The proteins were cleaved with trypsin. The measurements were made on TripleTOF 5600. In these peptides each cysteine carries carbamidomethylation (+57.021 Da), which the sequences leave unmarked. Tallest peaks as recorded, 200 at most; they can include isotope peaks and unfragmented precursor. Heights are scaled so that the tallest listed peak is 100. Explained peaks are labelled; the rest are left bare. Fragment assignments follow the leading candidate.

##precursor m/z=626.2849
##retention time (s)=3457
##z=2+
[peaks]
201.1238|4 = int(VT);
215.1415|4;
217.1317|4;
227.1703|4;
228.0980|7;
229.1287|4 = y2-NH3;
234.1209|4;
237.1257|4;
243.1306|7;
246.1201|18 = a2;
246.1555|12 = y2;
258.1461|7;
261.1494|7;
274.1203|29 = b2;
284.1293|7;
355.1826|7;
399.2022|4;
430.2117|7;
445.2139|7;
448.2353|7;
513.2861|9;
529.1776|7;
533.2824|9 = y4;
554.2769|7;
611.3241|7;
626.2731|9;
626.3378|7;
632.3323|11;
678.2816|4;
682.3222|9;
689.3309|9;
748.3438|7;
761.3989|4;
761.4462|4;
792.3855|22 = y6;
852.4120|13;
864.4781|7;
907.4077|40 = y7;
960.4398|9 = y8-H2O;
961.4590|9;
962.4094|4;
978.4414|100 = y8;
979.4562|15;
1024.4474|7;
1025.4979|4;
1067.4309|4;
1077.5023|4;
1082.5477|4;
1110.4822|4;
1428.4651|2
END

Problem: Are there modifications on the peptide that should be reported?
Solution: No, there is none to report.

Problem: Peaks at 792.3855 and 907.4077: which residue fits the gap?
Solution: A gap of 115.0222 fits aspartate (D), residue mass 115.0269.

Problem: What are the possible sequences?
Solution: SWADCVTWAR
Match confidence: confident, 99%
Other contenders: none in contention

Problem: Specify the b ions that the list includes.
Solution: b2.

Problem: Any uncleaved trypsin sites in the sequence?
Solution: Zero missed sites.